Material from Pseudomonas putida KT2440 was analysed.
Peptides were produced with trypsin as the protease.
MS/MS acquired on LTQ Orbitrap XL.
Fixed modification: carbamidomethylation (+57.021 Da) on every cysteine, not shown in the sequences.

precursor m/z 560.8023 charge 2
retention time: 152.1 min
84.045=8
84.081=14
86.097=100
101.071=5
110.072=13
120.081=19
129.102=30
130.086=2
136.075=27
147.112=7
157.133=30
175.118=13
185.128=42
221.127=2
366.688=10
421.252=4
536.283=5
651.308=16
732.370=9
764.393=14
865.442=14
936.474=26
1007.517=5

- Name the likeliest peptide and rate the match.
  * LAATLDDFVR 0.99

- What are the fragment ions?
  * 86.097 = L/I immonium
* 120.081 = F immonium
* 157.133 = a(2)
* 175.118 = y(1)
* 185.128 = b(2)
* 421.252 = y(3)
* 536.283 = y(4)
* 651.308 = y(5)
* 764.393 = y(6)
* 865.442 = y(7)
* 936.474 = y(8)
* 1007.517 = y(9)